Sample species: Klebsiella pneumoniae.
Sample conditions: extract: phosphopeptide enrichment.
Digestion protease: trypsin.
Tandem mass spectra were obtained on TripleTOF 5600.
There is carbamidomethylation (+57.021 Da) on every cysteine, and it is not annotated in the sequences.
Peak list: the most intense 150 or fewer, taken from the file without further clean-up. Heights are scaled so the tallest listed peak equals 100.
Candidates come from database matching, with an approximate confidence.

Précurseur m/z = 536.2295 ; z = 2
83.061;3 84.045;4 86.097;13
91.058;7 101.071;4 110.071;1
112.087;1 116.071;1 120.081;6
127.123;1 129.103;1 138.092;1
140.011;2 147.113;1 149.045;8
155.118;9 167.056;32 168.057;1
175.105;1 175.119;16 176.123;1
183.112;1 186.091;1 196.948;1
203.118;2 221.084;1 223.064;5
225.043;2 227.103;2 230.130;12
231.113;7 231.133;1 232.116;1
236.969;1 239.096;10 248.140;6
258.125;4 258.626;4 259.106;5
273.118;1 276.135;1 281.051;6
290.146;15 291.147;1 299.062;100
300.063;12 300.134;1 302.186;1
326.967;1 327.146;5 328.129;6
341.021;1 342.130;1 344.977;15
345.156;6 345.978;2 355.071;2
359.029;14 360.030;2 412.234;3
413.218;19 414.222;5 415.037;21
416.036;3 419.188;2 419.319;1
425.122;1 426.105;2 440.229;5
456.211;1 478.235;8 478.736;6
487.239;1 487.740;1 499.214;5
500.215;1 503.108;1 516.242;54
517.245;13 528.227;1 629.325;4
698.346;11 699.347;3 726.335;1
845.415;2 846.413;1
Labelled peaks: 516.24 -> y4, 175.12 -> y1, 290.15 -> y2, 86.10 -> imm L/I, 517.25 -> y4 iso1, 698.35 -> y6-98, 345.16 -> b3-98, 248.14 -> a2, 120.08 -> imm F, 259.11 -> b2-17, 499.21 -> y4-17, 629.33 -> y5, 258.13 -> b2-18, 84.05 -> imm E-18, 101.07 -> a1, 699.35 -> y6-98 iso1, 845.42 -> y7-98, 426.11 -> b3-17, 419.19 -> y3, 487.24 -> p-98^2, 291.15 -> y2 iso1, 846.41 -> y7-98 iso1, 425.12 -> b3-18, 112.09 -> imm R-17, 273.12 -> y2-17, 276.14 -> b2, 342.13 -> int PED, 500.22 -> y4-17 iso1, 487.74 -> p-98^2 iso1, 176.12 -> y1 iso1
Top candidate: QFS(ph)IPEDR
ID confidence: 99%
Modified residues: phosphorylation on S3 | Matched intensity: 34% | Bonds covered: 6 of 7 | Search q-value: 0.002 | Measured neutral mass: 1070.444 Da